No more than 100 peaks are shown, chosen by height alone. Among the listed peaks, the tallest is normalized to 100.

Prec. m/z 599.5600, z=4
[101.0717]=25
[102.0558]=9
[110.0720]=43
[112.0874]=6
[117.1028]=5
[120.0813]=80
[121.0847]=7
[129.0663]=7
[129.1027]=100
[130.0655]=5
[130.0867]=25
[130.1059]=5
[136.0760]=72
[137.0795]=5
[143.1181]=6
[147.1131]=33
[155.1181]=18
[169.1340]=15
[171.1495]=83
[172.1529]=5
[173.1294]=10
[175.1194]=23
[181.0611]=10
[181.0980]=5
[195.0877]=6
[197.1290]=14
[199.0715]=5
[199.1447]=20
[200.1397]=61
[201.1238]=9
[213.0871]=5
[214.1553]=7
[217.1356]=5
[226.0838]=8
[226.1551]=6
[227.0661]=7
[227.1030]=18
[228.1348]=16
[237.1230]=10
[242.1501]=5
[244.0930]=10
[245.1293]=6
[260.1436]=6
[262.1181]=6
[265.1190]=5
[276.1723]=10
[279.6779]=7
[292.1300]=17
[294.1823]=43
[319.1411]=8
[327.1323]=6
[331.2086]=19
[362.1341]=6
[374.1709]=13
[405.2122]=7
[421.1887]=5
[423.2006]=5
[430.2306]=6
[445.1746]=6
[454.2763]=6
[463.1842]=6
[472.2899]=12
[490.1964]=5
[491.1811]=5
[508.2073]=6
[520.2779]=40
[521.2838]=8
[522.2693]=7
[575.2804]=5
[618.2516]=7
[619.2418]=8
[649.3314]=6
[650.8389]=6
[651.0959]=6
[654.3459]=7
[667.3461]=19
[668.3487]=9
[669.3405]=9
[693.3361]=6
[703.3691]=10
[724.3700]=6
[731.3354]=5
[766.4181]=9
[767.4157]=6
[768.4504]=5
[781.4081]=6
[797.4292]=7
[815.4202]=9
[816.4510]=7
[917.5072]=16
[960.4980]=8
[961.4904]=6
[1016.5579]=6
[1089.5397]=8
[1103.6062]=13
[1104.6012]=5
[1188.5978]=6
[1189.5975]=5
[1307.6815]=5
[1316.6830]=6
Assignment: VVQDTYQIMKVEGHVFPEFK via the M+1 peak
Posterior probability: 90%
Competing matches: n/a
Modified residues: none; Calculated mass: 2393.2090 Da; Intensity explained: 54%; Backbone bonds with an ion: 10 of 19; From protein: Hepatocyte growth factor-regulated tyrosine kinase substrate (HGS, O14964); Residues: 127-146; Taxon: Homo sapiens; Neutral mass: 2394.211 Da (M+1 peak)
Peak labels:
mz,ion
101.0717,Q immonium
102.0558,E immonium
110.0720,H immonium
120.0813,F immonium
121.0847,F immonium iso1
129.1027,y1-H2O
130.0867,y1-NH3
130.1059,y1-H2O iso1
136.0760,Y immonium
137.0795,Y immonium iso1
147.1131,y1
171.1495,a2
172.1529,a2 iso1
199.1447,b2
276.1723,y2-H2O
294.1823,y2
374.1709,internal FPE
405.2122,y3-H2O
423.2006,internal VEGH
508.2073,internal QDTY
520.2779,y4
521.2838,y4 iso1
649.3314,y5-H2O
667.3461,y5
668.3487,y5 iso1
724.3700,y12²⁺
766.4181,y6
767.4157,y6 iso1
960.4980,y8
1089.5397,y9
1188.5978,y10
1189.5975,y10 iso1

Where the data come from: The sample was prepared from Homo sapiens. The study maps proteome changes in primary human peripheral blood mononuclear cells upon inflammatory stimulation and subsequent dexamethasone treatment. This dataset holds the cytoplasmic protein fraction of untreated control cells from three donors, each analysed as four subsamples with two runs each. Sample conditions: material: peripheral blood mononuclear cells; treatment: untreated control; extract: cytoplasmic proteins; method: LC-MS/MS, Q Exactive. Protease: trypsin. Dissociation method: HCD.